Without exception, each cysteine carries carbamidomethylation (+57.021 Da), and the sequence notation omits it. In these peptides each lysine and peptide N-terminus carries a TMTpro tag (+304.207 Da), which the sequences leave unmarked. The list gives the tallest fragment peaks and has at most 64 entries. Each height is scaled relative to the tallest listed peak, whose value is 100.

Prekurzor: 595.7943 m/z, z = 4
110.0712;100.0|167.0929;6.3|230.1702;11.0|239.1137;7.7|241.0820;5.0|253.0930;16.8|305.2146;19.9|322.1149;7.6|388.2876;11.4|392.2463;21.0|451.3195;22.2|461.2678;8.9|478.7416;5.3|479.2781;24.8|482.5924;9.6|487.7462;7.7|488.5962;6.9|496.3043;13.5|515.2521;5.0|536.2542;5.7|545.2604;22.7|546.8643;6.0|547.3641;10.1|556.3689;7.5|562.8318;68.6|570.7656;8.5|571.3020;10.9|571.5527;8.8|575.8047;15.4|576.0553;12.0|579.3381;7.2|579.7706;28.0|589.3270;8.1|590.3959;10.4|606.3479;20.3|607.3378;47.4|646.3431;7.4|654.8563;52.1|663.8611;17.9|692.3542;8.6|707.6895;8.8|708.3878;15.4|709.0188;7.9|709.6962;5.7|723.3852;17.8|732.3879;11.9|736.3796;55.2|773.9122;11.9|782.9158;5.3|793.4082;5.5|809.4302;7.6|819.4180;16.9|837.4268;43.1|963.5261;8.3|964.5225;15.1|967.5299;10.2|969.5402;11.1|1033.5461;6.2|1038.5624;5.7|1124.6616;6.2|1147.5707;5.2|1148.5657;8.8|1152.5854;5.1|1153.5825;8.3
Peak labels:
- imm(H), 110.0712
- y6++, 562.8318
- b4, 736.3796
- y8-H3PO4++, 654.8563
- b3, 607.3378
- b5, 837.4268
- b8-H3PO4++, 579.7706
- b2, 479.2781
- b7++, 545.2604
- y1, 451.3195
- b1, 392.2463
- whole tag, 305.2146
- y9-H3PO4++, 723.3852
- b5-H2O, 819.4180
- HD internal, 253.0930
- a4, 708.3878
- y10-H3PO4++, 773.9122
- precursor-H3PO4++++, 571.3020
- y2-NH3, 590.3959
- b2-H2O, 461.2678
- precursor-H3PO4++++ isotope, 571.5527
- b3-H2O, 589.3270
- b6++, 487.7462
- TH internal, 239.1137
- a5, 809.4302
- a3, 579.3381
- y6, 1124.6616
- b7-H2O++, 536.2542
- b6-H2O++, 478.7416
- y9+++, 515.2521
Call: SSQETHDS(+79.97)PFCLRK
Confidence: confident
Modified residues: phosphorylation on S8
Formula: C86[13C]14H161N24[15N]4O34PS
Monoisotopic mass: 2379.1539 Da
Error: -2.5 ppm
Protein: DEP domain-containing mTOR-interacting protein (DEPTOR, Q8TB45)
Species: Homo sapiens
Measured neutral mass: 2379.148 Da

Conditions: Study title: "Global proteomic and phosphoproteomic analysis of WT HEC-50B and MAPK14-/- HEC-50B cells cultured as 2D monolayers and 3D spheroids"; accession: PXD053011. Organism: Homo sapiens. The sample: strain: HEC-50B; material: cells; time: 12 days culture; extract: phosphopeptides (Fe-NTA enrichment); mixed conditions: wild type and MAPK14 knockout, 2D monolayer and 3D spheroid; fraction: 2. The sample was digested using trypsin. Mass spectrometer: Orbitrap Exploris 480. Fragmentation method: HCD.